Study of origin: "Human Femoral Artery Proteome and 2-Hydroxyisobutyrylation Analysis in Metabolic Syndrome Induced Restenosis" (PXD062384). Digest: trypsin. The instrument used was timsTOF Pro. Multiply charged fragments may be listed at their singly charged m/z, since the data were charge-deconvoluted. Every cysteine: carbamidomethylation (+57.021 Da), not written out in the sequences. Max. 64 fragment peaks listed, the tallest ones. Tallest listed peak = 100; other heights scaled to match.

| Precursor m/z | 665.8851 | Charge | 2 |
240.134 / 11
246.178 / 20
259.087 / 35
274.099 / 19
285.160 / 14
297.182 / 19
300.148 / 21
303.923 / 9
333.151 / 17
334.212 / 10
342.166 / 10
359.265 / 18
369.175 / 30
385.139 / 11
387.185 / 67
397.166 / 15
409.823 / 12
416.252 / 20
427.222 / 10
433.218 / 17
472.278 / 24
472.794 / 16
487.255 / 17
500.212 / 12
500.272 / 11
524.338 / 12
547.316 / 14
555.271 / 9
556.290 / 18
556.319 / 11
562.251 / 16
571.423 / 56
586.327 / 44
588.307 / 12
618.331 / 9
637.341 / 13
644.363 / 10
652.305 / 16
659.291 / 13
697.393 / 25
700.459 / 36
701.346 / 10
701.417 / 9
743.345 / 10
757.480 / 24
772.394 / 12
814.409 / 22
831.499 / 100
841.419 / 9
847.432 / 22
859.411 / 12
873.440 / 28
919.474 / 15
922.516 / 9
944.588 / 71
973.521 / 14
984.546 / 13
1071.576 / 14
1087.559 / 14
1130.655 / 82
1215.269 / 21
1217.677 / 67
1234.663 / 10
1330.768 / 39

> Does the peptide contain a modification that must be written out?
No.

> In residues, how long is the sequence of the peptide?
Its length is 12 residues.

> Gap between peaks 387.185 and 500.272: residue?
The gap is 113.087, which matches leucine or isoleucine (L/I), residue mass 113.084.

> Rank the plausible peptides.
ISGEIMELVLVK
How sure: 99%

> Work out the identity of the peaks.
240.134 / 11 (b3-H2O+)
246.178 / 20 (y2+)
259.087 / 35 (n/a)
274.099 / 19 (n/a)
285.160 / 14 (n/a)
297.182 / 19 (n/a)
300.148 / 21 (n/a)
303.923 / 9 (n/a)
333.151 / 17 (n/a)
334.212 / 10 (n/a)
342.166 / 10 (n/a)
359.265 / 18 (y3+)
369.175 / 30 (b4-H2O+)
385.139 / 11 (n/a)
387.185 / 67 (b4+)
397.166 / 15 (n/a)
409.823 / 12 (n/a)
416.252 / 20 (y7++)
427.222 / 10 (n/a)
433.218 / 17 (n/a)
472.278 / 24 (a5+)
472.794 / 16 (y8++)
487.255 / 17 (int(IMEL))
500.212 / 12 (n/a)
500.272 / 11 (b5+)
524.338 / 12 (n/a)
547.316 / 14 (n/a)
555.271 / 9 (n/a)
556.290 / 18 (n/a)
556.319 / 11 (n/a)
562.251 / 16 (n/a)
571.423 / 56 (y5+)
586.327 / 44 (n/a)
588.307 / 12 (n/a)
618.331 / 9 (n/a)
637.341 / 13 (n/a)
644.363 / 10 (n/a)
652.305 / 16 (n/a)
659.291 / 13 (n/a)
697.393 / 25 (n/a)
700.459 / 36 (y6+)
701.346 / 10 (n/a)
701.417 / 9 (n/a)
743.345 / 10 (n/a)
757.480 / 24 (n/a)
772.394 / 12 (n/a)
814.409 / 22 (n/a)
831.499 / 100 (y7+)
841.419 / 9 (n/a)
847.432 / 22 (n/a)
859.411 / 12 (n/a)
873.440 / 28 (b8+)
919.474 / 15 (n/a)
922.516 / 9 (n/a)
944.588 / 71 (y8+)
973.521 / 14 (n/a)
984.546 / 13 (n/a)
1071.576 / 14 (n/a)
1087.559 / 14 (n/a)
1130.655 / 82 (y10+)
1215.269 / 21 (n/a)
1217.677 / 67 (y11+)
1234.663 / 10 (n/a)
1330.768 / 39 (p+)

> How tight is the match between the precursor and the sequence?
The theoretical value, m/z 665.8862, yields a relative error of -1.6 ppm.

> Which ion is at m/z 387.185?
The peak at m/z 387.185 is b4+: the first 4 residues (ISGE), charge 1+.

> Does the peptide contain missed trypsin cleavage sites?
Zero missed sites.